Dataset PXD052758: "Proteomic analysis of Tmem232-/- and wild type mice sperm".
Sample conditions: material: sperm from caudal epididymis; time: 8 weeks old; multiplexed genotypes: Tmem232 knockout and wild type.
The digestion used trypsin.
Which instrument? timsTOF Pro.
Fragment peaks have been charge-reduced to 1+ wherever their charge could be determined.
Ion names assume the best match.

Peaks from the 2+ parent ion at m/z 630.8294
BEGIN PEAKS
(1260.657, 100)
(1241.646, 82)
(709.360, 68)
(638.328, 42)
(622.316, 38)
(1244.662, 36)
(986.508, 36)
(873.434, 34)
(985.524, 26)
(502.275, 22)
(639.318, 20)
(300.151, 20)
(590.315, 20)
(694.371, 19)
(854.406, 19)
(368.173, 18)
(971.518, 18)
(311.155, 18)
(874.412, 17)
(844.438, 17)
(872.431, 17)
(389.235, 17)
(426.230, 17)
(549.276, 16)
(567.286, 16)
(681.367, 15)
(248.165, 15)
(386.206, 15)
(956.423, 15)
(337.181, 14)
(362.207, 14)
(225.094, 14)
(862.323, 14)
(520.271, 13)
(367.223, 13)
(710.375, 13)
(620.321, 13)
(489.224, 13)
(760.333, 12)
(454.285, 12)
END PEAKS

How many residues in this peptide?
11 amino acid residues.

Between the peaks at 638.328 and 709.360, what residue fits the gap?
A gap of 71.032 fits alanine (A), residue mass 71.037.

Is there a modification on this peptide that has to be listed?
Negative.

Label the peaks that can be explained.
389.235  y3 +LEK
694.371  y6 +AAY
225.094  b2 +HS
567.286  b5 +LQT
638.328  b6 +A
709.360  b7 +A
872.431  b8 +Y
985.524  b9 +L
549.276  b5-H2O
620.321  b6-H2O
311.155  b6-NH3 2+
854.406  b8-H2O
681.367  a7
622.316  p-NH3 2+
1260.657  p

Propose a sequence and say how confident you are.
- HSLQTAAYLEK (confidence 99%)

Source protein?
Nesprin-2 (Syne2, Q6ZWQ0), residues 5459 to 5469.

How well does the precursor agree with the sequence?
Computed m/z 630.8328, giving -5.4 ppm error.

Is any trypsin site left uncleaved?
Count: 0.